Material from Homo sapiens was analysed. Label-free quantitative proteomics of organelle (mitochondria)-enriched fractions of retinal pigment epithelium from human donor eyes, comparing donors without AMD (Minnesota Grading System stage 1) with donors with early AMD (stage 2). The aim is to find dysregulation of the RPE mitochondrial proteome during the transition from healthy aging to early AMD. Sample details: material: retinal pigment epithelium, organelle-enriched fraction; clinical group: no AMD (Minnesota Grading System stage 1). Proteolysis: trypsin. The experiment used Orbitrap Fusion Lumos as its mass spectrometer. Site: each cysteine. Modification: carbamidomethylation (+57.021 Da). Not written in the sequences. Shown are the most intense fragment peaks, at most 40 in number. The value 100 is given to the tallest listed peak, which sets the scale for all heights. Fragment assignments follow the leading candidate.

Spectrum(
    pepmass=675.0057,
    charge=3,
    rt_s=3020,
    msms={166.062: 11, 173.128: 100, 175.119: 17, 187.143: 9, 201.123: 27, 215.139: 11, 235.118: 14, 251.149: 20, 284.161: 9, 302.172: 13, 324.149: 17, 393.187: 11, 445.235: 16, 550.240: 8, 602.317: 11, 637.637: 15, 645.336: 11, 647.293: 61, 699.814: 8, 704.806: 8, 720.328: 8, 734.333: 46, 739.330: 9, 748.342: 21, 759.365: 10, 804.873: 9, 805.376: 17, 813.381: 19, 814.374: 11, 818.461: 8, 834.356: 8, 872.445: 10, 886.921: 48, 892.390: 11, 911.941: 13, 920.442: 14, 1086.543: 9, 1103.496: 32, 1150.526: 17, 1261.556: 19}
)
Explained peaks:
173.128,a2
175.119,y1
187.143,internal LT-CO
201.123,b2
215.139,internal LT
235.118,internal PH
284.161,b3-H2O
302.172,b3
324.149,y5++
393.187,internal PHGT
550.240,y4
645.336,b13++
647.293,y5
699.814,y13++
734.333,y6
739.330,y14-H2O++
748.342,y14++
804.873,y15++
805.376,y7
892.390,y8
911.941,y17++
1103.496,y10
1261.556,y12
Call: SLTLLPHGTPNSASPCSQR, confident, 99%
Mods: only the fixed ones; Theoretical neutral mass: 2021.9953 Da; Matched intensity: 67%; Bonds covered: 13 of 18; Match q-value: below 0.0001